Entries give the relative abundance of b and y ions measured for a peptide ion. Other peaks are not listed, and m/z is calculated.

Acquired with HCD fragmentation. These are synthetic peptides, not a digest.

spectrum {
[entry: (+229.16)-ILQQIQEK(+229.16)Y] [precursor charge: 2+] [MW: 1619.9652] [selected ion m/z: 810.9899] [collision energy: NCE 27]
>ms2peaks
343.254|869 b1
456.338|589 b2
539.339|519 y2
584.397|470 b3
668.382|270 y3
712.456|509 b4
720.453|999 b8 2+
796.440|699 y4
825.540|509 b5
909.524|490 y5
953.598|190 b6
1037.583|410 y6
1082.641|310 b7
1165.641|450 y7
1278.725|729 y8
}

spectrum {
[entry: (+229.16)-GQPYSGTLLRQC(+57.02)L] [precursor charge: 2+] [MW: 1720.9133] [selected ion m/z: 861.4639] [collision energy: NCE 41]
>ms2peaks
132.102|39 y1
287.192|882 b1
292.133|78 y2
415.250|999 b2
512.303|65 b3
576.292|78 y4
651.872|117 b10 2+
675.366|234 b4
689.376|78 y5
762.398|169 b5
819.420|156 b6
920.468|298 b7
960.530|117 y8
1033.552|169 b8
1047.562|143 y9
1146.636|91 b9
1210.625|78 y10
1307.678|298 y11
}

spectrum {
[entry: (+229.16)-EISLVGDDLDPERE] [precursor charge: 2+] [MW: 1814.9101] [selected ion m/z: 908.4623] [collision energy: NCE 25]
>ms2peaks
304.162|50 y2
359.213|60 b1
472.297|60 b2
530.257|999 y4
559.329|20 b3
645.284|10 y5
672.413|40 b4
758.368|100 y6
771.481|60 b5
834.936|50 b13 2+
873.395|70 y7
943.530|70 b7
1045.443|30 y9
1058.557|60 b8
1144.512|10 y10
1286.668|180 b10
}

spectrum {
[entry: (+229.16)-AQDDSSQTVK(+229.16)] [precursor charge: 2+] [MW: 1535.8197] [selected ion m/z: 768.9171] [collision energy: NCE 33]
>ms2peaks
301.207|500 b1
376.276|999 y1
429.266|200 b2
475.344|200 y2
544.293|789 b3
576.392|230 y3
659.320|929 b4
704.450|150 y4
878.514|679 y6
961.442|250 b7
993.541|470 y7
1062.490|210 b8
1108.568|170 y8
1161.558|190 b9
1236.627|150 y9
}

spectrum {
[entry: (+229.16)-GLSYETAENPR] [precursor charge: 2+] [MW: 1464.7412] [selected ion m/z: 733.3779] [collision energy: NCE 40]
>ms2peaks
175.119|514 y1
272.172|999 y2
287.192|885 b1
386.215|599 y3
400.276|471 b2
487.308|642 b3
515.257|86 y4
586.294|128 y5
650.371|400 b4
687.342|300 y6
779.414|585 b5
816.385|100 y7
880.461|328 b6
951.498|185 b7
979.448|86 y8
1066.480|128 y9
1080.541|157 b8
1179.564|29 y10
1194.584|57 b9
1291.637|29 b10
}

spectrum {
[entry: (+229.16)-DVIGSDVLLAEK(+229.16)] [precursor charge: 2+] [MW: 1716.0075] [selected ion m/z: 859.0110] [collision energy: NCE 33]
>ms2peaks
345.197|839 b1
376.276|799 y1
444.266|999 b2
505.318|460 y2
557.350|849 b3
576.355|829 y3
614.371|240 b4
689.440|529 y4
701.403|150 b5
802.524|370 y5
816.430|909 b6
901.592|569 y6
915.498|470 b7
1016.619|140 y7
1028.583|599 b8
1103.651|180 y8
1141.667|400 b9
1160.672|669 y9
1212.704|240 b10
1273.756|320 y10
1341.746|210 b11
1372.825|130 y11
}

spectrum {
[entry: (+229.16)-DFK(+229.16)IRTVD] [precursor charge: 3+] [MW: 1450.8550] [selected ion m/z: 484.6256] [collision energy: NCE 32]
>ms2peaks
134.045|141 y1
233.113|115 y2
334.161|26 y3
345.197|500 b1
425.265|871 b3 2+
480.806|77 y6 2+
481.807|564 b4 2+
490.262|38 y4
492.266|38 b2
554.340|999 y7 2+
559.858|77 b5 2+
603.346|77 y5
}